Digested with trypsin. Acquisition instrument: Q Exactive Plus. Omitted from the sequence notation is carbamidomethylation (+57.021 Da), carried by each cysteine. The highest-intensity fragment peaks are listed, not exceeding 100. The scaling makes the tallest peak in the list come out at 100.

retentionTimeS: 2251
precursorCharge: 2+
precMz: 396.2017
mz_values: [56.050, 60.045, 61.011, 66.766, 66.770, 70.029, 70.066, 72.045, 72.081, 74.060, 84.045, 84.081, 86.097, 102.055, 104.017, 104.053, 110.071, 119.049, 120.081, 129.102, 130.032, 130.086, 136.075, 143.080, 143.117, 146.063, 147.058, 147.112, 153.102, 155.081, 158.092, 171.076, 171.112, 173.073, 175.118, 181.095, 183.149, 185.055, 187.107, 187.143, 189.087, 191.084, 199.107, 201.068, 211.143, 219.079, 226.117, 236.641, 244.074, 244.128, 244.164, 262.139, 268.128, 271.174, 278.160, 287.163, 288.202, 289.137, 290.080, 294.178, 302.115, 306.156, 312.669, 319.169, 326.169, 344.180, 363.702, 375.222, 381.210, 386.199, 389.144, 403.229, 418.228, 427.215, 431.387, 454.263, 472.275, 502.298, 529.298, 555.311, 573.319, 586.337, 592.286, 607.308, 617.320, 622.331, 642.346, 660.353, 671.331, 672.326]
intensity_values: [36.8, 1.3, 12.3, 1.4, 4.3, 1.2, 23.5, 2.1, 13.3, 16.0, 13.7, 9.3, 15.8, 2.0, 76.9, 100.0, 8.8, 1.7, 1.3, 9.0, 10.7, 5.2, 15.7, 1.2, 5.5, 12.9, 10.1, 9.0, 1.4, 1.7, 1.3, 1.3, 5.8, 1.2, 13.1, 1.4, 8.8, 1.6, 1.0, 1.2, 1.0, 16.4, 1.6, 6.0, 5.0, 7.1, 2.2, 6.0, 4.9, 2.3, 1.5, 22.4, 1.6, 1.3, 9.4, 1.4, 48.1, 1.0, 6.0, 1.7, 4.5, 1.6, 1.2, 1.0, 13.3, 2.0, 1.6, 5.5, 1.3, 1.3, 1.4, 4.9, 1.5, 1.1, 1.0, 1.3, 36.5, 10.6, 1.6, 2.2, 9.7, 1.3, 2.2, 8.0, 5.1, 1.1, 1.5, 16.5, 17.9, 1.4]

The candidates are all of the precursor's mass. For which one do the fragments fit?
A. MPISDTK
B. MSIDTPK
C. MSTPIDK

Option: C; peptide: MSTPIDK.

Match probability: 99%
Fragment assignments: 60.045 immonium S, 70.066 immonium P, 74.060 immonium T, 84.081 immonium K-NH3, 86.097 immonium L/I, 104.053 immonium M, 129.102 y1-H2O, 130.086 y1-NH3, 147.112 y1, 191.084 a2, 201.068 b2-H2O, 219.079 b2, 236.641 y4++, 244.128 y2-H2O, 262.139 y2, 278.160 y5-H2O++, 287.163 y5++, 302.115 b3-H2O, 326.169 internal PID, 375.222 y3, 427.215 internal TPID, 454.263 y4-H2O, 472.275 y4, 555.311 y5-H2O, 573.319 y5, 642.346 y6-H2O, 660.353 y6